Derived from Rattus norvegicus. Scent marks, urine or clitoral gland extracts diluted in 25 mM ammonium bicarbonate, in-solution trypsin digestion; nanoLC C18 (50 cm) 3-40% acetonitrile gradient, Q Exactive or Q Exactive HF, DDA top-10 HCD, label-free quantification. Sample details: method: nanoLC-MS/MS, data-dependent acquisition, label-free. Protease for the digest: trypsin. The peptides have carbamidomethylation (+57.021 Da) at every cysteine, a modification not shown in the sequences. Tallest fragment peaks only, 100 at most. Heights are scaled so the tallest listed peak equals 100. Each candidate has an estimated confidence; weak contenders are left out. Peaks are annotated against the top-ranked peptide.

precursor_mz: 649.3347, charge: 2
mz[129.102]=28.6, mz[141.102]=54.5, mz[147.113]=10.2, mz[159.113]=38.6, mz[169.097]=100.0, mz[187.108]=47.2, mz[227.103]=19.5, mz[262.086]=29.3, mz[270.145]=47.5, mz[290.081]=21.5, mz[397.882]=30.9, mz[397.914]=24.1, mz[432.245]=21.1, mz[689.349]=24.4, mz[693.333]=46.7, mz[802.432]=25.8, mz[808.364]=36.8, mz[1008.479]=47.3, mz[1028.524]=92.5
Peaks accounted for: y1 (147.113), y4 (432.245), y6 (689.349), y7 (802.432), y9 (1028.524), b2 (169.097), b3 (270.145), y1-H2O (129.102), a2 (141.102), PE internal (227.103)
Sequences that fit: {"PATPEIQEVADK": "99%"}
Modifications: none
Elemental formula: C56H92N14O21
Theoretical neutral mass: 1296.6561 Da
Precursor mass error: -1.0 ppm
Cleavages seen: 6 of 11
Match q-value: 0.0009